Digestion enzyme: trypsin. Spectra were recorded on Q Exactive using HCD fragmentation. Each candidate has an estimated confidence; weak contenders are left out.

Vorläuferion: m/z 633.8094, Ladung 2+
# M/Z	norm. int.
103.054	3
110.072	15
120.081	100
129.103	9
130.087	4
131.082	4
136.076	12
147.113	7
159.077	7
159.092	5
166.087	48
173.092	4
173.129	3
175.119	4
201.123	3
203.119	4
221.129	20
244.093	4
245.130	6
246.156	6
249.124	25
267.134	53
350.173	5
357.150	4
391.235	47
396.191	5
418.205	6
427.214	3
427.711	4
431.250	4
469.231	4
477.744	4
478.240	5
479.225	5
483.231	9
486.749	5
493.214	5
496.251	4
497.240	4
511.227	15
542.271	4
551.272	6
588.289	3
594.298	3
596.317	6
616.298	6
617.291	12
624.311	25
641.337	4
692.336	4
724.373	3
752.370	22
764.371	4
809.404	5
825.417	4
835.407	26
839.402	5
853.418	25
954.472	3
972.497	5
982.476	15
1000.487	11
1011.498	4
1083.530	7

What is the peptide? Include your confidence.
ASNTHLQTFTF, 0.99

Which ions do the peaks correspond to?
immonium F = 120.081, y2 = 267.134, y1 = 166.087, b8-H2O = 835.407, y2-H2O = 249.124, b8 = 853.418, b6 = 624.311, b7 = 752.370, immonium H = 110.072, b5 = 511.227, b9-H2O = 982.476, b9 = 1000.487, a5 = 483.231, b2 = 159.077, b10-H2O = 1083.530, b10(2+) = 551.272, a6 = 596.317, b8-H2O(2+) = 418.205, y3-H2O = 396.191, TFT internal = 350.173, b5-H2O = 493.214, a9 = 972.497, a2 = 131.082, b10-H2O(2+) = 542.271, y4-H2O = 497.240, b8(2+) = 427.214, a7 = 724.373

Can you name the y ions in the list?
y1 and y2.

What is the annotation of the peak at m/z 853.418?
The identity of the m/z 853.418 peak is b8: the first 8 residues (ASNTHLQT), charge 1+.

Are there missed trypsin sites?
None.